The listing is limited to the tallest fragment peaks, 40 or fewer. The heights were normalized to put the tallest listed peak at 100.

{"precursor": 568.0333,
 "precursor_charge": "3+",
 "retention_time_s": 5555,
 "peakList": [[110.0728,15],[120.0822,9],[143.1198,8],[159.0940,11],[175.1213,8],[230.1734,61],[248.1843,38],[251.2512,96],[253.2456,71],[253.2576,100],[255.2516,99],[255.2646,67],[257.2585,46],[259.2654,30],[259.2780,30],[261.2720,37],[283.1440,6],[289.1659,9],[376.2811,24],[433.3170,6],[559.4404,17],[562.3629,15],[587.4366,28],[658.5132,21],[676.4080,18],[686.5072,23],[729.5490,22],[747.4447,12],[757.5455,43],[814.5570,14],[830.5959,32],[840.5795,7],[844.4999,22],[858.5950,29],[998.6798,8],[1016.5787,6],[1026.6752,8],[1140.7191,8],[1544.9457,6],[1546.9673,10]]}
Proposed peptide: (+229.16)-K(+229.16)VATPANWK(+229.16)
P(correct): 90%
Modified residues: a TMT 6/10/11-plex tag on the N-terminus, a TMT 6/10/11-plex tag on K1 and a TMT 6/10/11-plex tag on K9 | Formula: C71[13C]12H135N16[15N]3O18 | Calculated mass: 1701.0546 Da | Precursor mass error: +13.8 ppm | Bond coverage: 8 of 8 | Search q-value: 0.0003 | From protein: Peroxiredoxin 6, 1-Cys peroxiredoxin (MGAL_10B004040, A0A8B6FA66) | Location: 178-186 | Species: Mytilus galloprovincialis | Residues the ladder does not order: none
Assigned peaks: 159.09 [W immonium] | 230.17 [cleaved tag] | 283.14 [int. PAN] | 376.28 [y1+] | 559.44 [a1+] | 562.36 [y2+] | 587.44 [b1+] | 658.51 [a2+] | 676.41 [y3+] | 686.51 [b2+] | 729.55 [a3+] | 747.44 [y4+] | 757.55 [b3+] | 830.60 [a4+] | 840.58 [b4-H2O+] | 844.50 [y5+] | 858.60 [b4+] | 1016.58 [y7+]

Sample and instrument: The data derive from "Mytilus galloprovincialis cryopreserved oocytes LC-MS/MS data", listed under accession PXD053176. The origin of the sample is Mytilus galloprovincialis. Proteolytic enzyme: trypsin. Data acquired on LTQ Orbitrap Elite.